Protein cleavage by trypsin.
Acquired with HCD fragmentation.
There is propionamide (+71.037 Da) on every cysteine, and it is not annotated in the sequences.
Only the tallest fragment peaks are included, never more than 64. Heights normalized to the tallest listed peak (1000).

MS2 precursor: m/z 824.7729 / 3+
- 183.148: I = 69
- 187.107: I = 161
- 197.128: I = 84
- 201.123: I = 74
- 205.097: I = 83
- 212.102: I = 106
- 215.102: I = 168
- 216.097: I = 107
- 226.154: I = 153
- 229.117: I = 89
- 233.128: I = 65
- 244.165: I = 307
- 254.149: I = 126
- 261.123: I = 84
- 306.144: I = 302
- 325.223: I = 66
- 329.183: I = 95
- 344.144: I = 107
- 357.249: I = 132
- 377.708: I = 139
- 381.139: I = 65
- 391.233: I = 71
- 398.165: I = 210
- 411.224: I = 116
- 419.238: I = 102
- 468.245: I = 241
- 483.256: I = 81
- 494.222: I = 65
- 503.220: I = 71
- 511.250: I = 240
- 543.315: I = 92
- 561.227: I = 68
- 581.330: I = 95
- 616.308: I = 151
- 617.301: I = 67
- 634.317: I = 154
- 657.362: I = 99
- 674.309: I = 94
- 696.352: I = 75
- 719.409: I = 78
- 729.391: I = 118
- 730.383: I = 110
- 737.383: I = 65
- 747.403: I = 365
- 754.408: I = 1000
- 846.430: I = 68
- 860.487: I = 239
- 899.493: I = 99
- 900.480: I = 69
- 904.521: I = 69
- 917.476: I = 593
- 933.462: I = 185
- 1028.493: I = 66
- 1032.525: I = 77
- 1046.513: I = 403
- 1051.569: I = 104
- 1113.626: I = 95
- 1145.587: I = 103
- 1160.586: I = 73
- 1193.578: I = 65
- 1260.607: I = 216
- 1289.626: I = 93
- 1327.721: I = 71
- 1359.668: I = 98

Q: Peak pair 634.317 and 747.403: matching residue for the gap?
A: The match is leucine or isoleucine (L/I): gap 113.086, residue mass 113.084.

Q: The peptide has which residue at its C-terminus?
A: Lysine (K).

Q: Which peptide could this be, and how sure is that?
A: TGFISQIIGPVVDVEYPNGELPK (0.99)

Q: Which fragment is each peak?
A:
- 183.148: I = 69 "unassigned"
- 187.107: I = 161 "internal VD-CO"
- 197.128: I = 84 "internal PV"
- 201.123: I = 74 "internal IS"
- 205.097: I = 83 "internal GF"
- 212.102: I = 106 "internal PN"
- 215.102: I = 168 "internal VD"
- 216.097: I = 107 "internal SQ"
- 226.154: I = 153 "y2-H2O"
- 229.117: I = 89 "internal VE"
- 233.128: I = 65 "internal YP-CO"
- 244.165: I = 307 "y2"
- 254.149: I = 126 "internal GPV"
- 261.123: I = 84 "internal YP"
- 306.144: I = 302 "b3"
- 325.223: I = 66 "unassigned"
- 329.183: I = 95 "y6++"
- 344.144: I = 107 "internal DVE"
- 357.249: I = 132 "y3"
- 377.708: I = 139 "y7++"
- 381.139: I = 65 "unassigned"
- 391.233: I = 71 "unassigned"
- 398.165: I = 210 "internal PNGE"
- 411.224: I = 116 "internal PVVD"
- 419.238: I = 102 "unassigned"
- 468.245: I = 241 "unassigned"
- 483.256: I = 81 "unassigned"
- 494.222: I = 65 "unassigned"
- 503.220: I = 71 "unassigned"
- 511.250: I = 240 "internal PNGEL"
- 543.315: I = 92 "y5"
- 561.227: I = 68 "unassigned"
- 581.330: I = 95 "unassigned"
- 616.308: I = 151 "b6-H2O"
- 617.301: I = 67 "unassigned"
- 634.317: I = 154 "b6"
- 657.362: I = 99 "y6"
- 674.309: I = 94 "unassigned"
- 696.352: I = 75 "unassigned"
- 719.409: I = 78 "a7"
- 729.391: I = 118 "b7-H2O"
- 730.383: I = 110 "b7-NH3"
- 737.383: I = 65 "y7-NH3"
- 747.403: I = 365 "b7"
- 754.408: I = 1000 "y7"
- 846.430: I = 68 "unassigned"
- 860.487: I = 239 "b8"
- 899.493: I = 99 "b9-H2O"
- 900.480: I = 69 "b9-NH3"
- 904.521: I = 69 "unassigned"
- 917.476: I = 593 "y8"
- 933.462: I = 185 "unassigned"
- 1028.493: I = 66 "y9-H2O"
- 1032.525: I = 77 "unassigned"
- 1046.513: I = 403 "y9"
- 1051.569: I = 104 "unassigned"
- 1113.626: I = 95 "b11"
- 1145.587: I = 103 "y10"
- 1160.586: I = 73 "unassigned"
- 1193.578: I = 65 "unassigned"
- 1260.607: I = 216 "y11"
- 1289.626: I = 93 "unassigned"
- 1327.721: I = 71 "b13"
- 1359.668: I = 98 "y12"

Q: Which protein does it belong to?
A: ATP synthase subunit beta, chloroplastic (atpB, A0A891ZNJ8, Phaeocystis globosa), residues 8 to 30.

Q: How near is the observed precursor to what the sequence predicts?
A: Theory gives m/z 824.7722; the error is then +0.8 ppm.